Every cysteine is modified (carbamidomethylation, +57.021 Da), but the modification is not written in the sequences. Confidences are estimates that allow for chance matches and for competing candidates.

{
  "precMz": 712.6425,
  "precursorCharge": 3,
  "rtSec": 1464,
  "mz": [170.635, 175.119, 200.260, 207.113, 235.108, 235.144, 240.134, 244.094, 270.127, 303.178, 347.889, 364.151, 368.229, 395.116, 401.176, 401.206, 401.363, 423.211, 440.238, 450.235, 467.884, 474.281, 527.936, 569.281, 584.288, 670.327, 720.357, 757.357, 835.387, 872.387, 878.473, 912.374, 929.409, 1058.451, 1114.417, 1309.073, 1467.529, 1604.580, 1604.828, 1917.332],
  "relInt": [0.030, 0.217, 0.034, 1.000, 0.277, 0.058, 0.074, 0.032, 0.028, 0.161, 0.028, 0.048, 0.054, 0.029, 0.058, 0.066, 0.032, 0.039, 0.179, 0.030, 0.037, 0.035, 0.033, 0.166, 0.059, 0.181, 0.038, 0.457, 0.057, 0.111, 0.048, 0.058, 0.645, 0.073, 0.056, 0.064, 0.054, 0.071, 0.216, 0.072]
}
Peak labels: 175.119: y1, 207.113: a2, 235.108: b2, 244.094: int(EN), 303.178: y2, 364.151: b3, 423.211: y3-NH3, 440.238: y3, 569.281: y4, 670.327: y5, 720.357: b6, 757.357: y6, 835.387: b7, 872.387: y7, 912.374: y8-NH3, 929.409: y8, 1058.451: y9
Interpretation: SFEEKVDENEGDSTEHQR
P(correct): 99%
Other candidates: none in contention
Mods: none | Calculated mass: 2134.9039 Da | Cleavages seen: 13 of 17 | Protein: Sh3 domain-binding glutamic acid-rich-like protein (G4VTS1) | Precursor neutral mass: 2134.906 Da

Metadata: The sample was taken from Schistosoma mansoni. The sample: material: esophageal fragment; time: adult, 45 days after mouse infection. Enzyme used for proteolysis: trypsin.